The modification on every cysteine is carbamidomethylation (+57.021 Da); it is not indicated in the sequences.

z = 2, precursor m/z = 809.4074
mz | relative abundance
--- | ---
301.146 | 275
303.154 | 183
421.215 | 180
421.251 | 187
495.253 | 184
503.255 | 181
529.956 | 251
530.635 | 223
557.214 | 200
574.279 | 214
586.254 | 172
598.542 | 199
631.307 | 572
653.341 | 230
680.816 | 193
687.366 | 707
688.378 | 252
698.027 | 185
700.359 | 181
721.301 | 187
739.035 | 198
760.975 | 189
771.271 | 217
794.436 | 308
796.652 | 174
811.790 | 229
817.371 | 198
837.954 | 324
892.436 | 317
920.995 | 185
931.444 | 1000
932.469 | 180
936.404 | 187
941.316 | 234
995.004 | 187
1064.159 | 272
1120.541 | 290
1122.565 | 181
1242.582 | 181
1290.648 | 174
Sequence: SELPFLPLYQEPGQ (0.65) or other (0.35)
Measured neutral mass: 1616.800 Da
Peak annotations:
301.146  y3
574.279  b5
687.366  b6
721.301  y6
817.371  y7-17
931.444  y8

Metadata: Taxonomy: Homo sapiens. Proteomic and phosphoproteomic profiling of esophagogastric junction adenocarcinoma tumors and paired normal adjacent tissues from patients. The design supports tumor versus normal adjacent tissue comparisons and comparison of proteomic subtypes among tumors. The digestion used trypsin. Spectra were acquired on autoflex.